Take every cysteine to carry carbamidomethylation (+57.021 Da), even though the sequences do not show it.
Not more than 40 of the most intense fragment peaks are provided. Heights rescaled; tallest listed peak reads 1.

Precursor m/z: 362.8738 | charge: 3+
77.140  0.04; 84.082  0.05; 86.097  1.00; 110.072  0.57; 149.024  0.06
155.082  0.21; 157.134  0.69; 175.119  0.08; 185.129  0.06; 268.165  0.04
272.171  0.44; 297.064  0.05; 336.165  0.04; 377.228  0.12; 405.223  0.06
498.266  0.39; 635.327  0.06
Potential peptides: {"ALPGLHPEPR": "99%"}
PTMs: none
Formula: C49H79N15O13
Calculated mass: 1085.5982 Da
Precursor error: +1.3 ppm
Matched intensity: 91%
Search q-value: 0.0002
Ions assigned:
- 86.097: imm L/I
- 157.134: a2
- 110.072: imm H
- 272.171: y2
- 498.266: y4
- 155.082: internal-PG
- 175.119: y1
- 405.223: internal-PGLH
- 635.327: y5
- 185.129: b2
- 268.165: internal-LPG

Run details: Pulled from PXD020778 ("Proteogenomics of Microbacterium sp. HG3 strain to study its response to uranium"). Derived from Microbacterium sp. Experimental condition: strain: HG3. The enzyme used for digestion was trypsin. Acquisition was done on Q Exactive HF.